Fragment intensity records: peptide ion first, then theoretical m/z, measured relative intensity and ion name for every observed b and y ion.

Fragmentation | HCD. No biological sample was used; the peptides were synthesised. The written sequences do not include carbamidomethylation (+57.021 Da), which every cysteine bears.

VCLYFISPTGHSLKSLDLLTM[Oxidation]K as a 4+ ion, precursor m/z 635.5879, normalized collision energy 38
(147.113 29) "y1+"
(260.106 100) "b2+"
(294.148 28) "y2+"
(373.190 23) "b3+"
(395.196 41) "y3+"
(508.280 20) "y4+"
(536.254 5) "b4+"
(621.364 17) "y5+"
(638.313 5) "b11++"
(683.322 6) "b5+"
(701.392 8) "y12++"
(729.903 10) "y13++"
(736.391 11) "y6+"
(780.427 7) "y14++"
(828.953 15) "y15++"
(849.475 7) "y7+"
(872.469 35) "y16++"
(936.507 11) "y8+"
(1002.545 7) "y18++"
(1064.602 9) "y9+"
(1123.598 8) "b20++"

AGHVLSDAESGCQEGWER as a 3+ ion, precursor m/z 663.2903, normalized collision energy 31
(175.119 27) "y1+"
(266.125 30) "b3+"
(304.162 30) "y2+"
(340.672 4) "b7++"
(365.193 36) "b4+"
(376.190 6) "b8++"
(402.685 3) "y6++"
(440.712 5) "b9++"
(478.277 28) "b5+"
(482.701 11) "y7++"
(484.228 5) "b10++"
(490.241 17) "y3+"
(511.211 2) "y8++"
(547.262 100) "y4+"
(554.727 2) "y9++"
(565.309 14) "b6+"
(676.305 72) "y5+"
(680.336 40) "b7+"
(721.304 2) "b14++"
(751.373 55) "b8+"
(804.363 77) "y6+"
(880.416 42) "b9+"
(964.394 34) "y7+"
(967.448 10) "b10+"
(1021.416 46) "y8+"
(1024.469 11) "b11+"
(1108.448 48) "y9+"
(1184.500 7) "b12+"
(1237.490 3) "y10+"

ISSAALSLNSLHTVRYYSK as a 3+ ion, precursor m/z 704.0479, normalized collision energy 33
(147.113 32) "y1+"
(199.108 8) "y3++"
(201.123 54) "b2+"
(234.145 14) "y2+"
(288.155 5) "b3+"
(359.193 4) "b4+"
(397.208 6) "y3+"
(430.230 19) "b5+"
(527.277 7) "y8++"
(560.271 7) "y4+"
(627.336 9) "y10++"
(684.357 21) "y11++"
(716.373 21) "y5+"
(740.899 24) "y12++"
(784.415 100) "y13++"
(815.441 7) "y6+"
(840.957 81) "y14++"
(857.468 5) "b16++"
(857.473 5) "b9+"
(876.476 76) "y15++"
(911.994 28) "y16++"
(916.489 26) "y7+"
(955.510 82) "y17++"
(999.026 77) "y18++"
(1053.548 34) "y8+"
(1166.632 10) "y9+"
(1367.707 16) "y11+"
(1480.791 5) "y12+"
(1567.823 13) "y13+"

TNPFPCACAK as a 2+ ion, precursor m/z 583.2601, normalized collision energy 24
(147.113 1) "y1+"
(216.098 32) "b2+"
(313.151 4) "b3+"
(353.654 11) "y6++"
(378.181 1) "y3+"
(427.188 3) "y7++"
(449.218 1) "y4+"
(460.219 7) "b4+"
(475.715 100) "y8++"
(532.736 5) "y9++"
(609.248 2) "y5+"
(706.301 76) "y6+"
(853.370 7) "y7+"
(950.422 62) "y8+"